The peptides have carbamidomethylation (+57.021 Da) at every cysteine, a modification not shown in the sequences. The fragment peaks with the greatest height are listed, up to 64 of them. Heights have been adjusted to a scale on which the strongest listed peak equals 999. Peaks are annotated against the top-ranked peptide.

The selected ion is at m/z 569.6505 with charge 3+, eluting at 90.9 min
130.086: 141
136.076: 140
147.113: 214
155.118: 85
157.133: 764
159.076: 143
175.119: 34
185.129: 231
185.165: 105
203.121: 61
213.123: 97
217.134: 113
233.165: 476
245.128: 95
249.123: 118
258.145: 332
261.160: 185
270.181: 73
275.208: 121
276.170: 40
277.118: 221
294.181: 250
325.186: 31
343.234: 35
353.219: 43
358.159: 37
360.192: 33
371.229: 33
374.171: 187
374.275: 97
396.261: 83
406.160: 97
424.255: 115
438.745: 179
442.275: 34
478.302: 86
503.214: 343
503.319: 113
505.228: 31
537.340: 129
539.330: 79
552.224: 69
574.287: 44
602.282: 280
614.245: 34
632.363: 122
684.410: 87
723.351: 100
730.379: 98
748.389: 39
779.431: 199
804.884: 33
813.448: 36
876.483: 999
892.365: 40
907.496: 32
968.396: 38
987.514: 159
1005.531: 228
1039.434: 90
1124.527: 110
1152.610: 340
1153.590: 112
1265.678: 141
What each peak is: 147.11 = y(1) +K, 275.21 = y(2) +K, 374.28 = y(3) +V, 503.32 = y(4) +E, 632.36 = y(5) +E, 779.43 = y(6) +F, 876.48 = y(7) +P, 438.75 = y(7)++, 1005.53 = y(8) +E, 1265.68 = y(10) +IF, 185.13 = b(2) +AL, 130.09 = y(1)-NH3, 987.51 = y(8)-H2O, 325.19 = b(4)-H2O, 424.26 = b(5)-H2O, 537.34 = b(6)-H2O, 684.41 = b(7)-H2O, 813.45 = b(8)-H2O, 157.13 = a(2), 159.08 = int TG, 217.13 = int PF-CO, 233.17 = int IF-CO, 245.13 = int PF, 249.12 = int FE-CO, 258.15 = int TGV, 261.16 = int IF, 270.18 = int GVI, 277.12 = int FE, 358.16 = int EEV, 371.23 = int LTGV, 374.17 = int FEP, 406.16 = int FEE, 503.21 = int EPFE, 505.23 = int FEEV, 602.28 = int PFEEV, 730.38 = int PFEEVK
Suggested sequence: ALTGVIFEPFEEVKK, probability 0.99
Modifications: none; Formula: C81H127N17O23; Calculated mass: 1705.9291 Da; Bonds covered: 10 of 14; Protein match: Ferritin (KK1_005702, A0A151U190); Measured neutral mass: 1705.930 Da; Residues the ladder does not order: A1-L2, T3-V5, I6-F7

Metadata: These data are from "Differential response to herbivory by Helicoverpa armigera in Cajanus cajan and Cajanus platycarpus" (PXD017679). The sample originates from Cajanus cajan. Recorded for this sample: material: leaf. The peptides result from digestion with trypsin. The instrument was Q Exactive HF.